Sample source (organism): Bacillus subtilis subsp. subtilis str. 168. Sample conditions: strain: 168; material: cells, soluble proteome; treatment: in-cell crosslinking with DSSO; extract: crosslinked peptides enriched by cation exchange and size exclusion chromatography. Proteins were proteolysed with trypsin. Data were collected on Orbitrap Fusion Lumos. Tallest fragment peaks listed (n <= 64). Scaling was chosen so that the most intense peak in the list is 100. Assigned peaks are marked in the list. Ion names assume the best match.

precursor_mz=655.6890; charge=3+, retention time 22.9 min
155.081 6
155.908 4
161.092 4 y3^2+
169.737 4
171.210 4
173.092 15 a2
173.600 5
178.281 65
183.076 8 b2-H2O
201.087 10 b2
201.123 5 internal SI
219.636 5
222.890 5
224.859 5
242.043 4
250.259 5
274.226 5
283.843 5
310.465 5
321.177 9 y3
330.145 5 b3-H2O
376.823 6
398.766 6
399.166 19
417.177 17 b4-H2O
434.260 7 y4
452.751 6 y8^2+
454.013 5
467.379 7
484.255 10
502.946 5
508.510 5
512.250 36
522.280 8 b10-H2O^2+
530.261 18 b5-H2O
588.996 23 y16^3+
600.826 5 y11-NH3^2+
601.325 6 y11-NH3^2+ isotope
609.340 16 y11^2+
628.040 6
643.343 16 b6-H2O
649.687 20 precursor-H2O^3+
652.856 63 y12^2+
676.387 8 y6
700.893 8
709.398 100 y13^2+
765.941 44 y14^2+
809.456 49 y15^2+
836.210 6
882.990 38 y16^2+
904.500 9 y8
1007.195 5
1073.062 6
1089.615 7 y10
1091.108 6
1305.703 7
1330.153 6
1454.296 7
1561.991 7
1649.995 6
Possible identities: {"EAFSIISQGKVEEILSSK": "confident"}
Modifications: none | Matched intensity: 64% | Backbone bonds with an ion: 11 of 17 | Protein: Chromosome partition protein Smc (smc, P51834) | Residues: 136-153 | Residues the ladder does not order: E1-A2, G9-K10, V11-E12, E13-I14, S16-K18